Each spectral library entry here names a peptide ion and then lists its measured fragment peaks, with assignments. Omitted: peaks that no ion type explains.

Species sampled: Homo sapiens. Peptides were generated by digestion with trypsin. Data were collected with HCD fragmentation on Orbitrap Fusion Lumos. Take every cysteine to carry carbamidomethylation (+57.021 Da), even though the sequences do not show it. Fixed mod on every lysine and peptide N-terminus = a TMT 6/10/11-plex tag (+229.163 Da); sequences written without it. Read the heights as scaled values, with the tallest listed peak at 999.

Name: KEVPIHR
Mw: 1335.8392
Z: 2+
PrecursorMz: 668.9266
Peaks
#1 110.071 ... 261 <imm(H)>
#2 175.119 ... 999 <y1>
#3 230.170 ... 363 <whole tag>
#4 295.152 ... 215 <y2-NH3>
#5 312.178 ... 138 <y2>
#6 456.801 ... 188 <b4 2+>
#7 505.289 ... 144 <y4-NH3>
#8 513.342 ... 283 <b5 2+>
#9 522.316 ... 335 <y4>
#10 581.870 ... 241 <b6 2+>
#11 587.428 ... 303 <b1>
#12 621.383 ... 415 <y5>
#13 660.415 ... 761 <precursor-NH3 2+>
#14 688.475 ... 165 <a2>
#15 716.471 ... 644 <b2>
#16 750.428 ... 147 <y6>
#17 787.544 ... 231 <a3>
#18 815.539 ... 592 <b3>
#19 912.591 ... 170 <b4>
#20 997.679 ... 325 <a5>
#21 1025.672 ... 505 <b5>
$$$$
Confidence: confident, 99%

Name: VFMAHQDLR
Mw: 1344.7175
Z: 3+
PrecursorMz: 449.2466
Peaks
#1 110.071 ... 828 <imm(H)>
#2 120.081 ... 120 <imm(F)>
#3 158.092 ... 93 <y1-NH3>
#4 175.119 ... 263 <y1>
#5 209.103 ... 54 <int. AH>
#6 230.170 ... 268 <whole tag>
#7 244.093 ... 37 <int. QD>
#8 266.125 ... 48 <int. HQ>
#9 271.177 ... 77 <y2-NH3>
#10 288.203 ... 999 <y2>
#11 301.244 ... 147 <a1>
#12 329.239 ... 400 <b1>
#13 334.678 ... 102 <y5 2+>
#14 381.152 ... 68 <int. HQD>
#15 403.230 ... 99 <y3>
#16 476.307 ... 763 <b2>
#17 513.276 ... 55 <y4-H2O>
#18 514.262 ... 90 <y4-NH3>
#19 521.255 ... 27 <b7-NH3 2+>
#20 529.768 ... 80 <b7 2+>
#21 531.288 ... 283 <y4>
#22 579.351 ... 126 <a3>
#23 607.346 ... 668 <b3>
#24 650.387 ... 96 <a4>
#25 668.345 ... 155 <y5>
#26 678.382 ... 417 <b4>
#27 739.383 ... 80 <y6>
#28 1017.489 ... 33 <y8>
$$$$
Confidence: confident, 99%

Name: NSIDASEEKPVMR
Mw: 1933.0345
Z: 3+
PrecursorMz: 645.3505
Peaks
#1 175.119 ... 212 <y1>
#2 230.170 ... 999 <whole tag>
#3 494.790 ... 659 <y6 2+>
#4 544.331 ... 132 <b3>
#5 638.353 ... 228 <y9 2+>
#6 659.358 ... 277 <b4>
#7 716.889 ... 162 <b9 2+>
#8 795.927 ... 127 <y12 2+>
#9 988.570 ... 546 <y6>
$$$$
Confidence: confident, 99%

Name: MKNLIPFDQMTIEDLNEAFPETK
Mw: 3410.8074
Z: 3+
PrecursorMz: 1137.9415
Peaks
#1 120.080 ... 133 <imm(F)>
#2 230.170 ... 410 <whole tag>
#3 376.276 ... 208 <y1>
#4 416.757 ... 83 <b3 2+>
#5 459.305 ... 120 <y2-H2O>
#6 473.305 ... 228 <b4 2+>
#7 477.323 ... 223 <y2>
#8 488.212 ... 86 <int. PFDQ>
#9 529.843 ... 410 <b5 2+>
#10 703.419 ... 999 <y4>
#11 709.419 ... 258 <b8 2+>
#12 832.510 ... 101 <b3>
#13 850.486 ... 284 <y5>
#14 880.480 ... 164 <b11-H2O 2+>
#15 880.982 ... 196 <b11-NH3 2+>
#16 889.485 ... 111 <b11 2+>
#17 889.992 ... 163 <b11 2+ 13C>
#18 921.523 ... 158 <y6>
#19 945.593 ... 303 <b4>
#20 1010.553 ... 82 <b13 2+>
#21 1050.557 ... 133 <y7>
#22 1058.678 ... 717 <b5>
#23 1068.071 ... 150 <b14 2+>
#24 1164.596 ... 149 <y8>
$$$$
Confidence: confident, 99%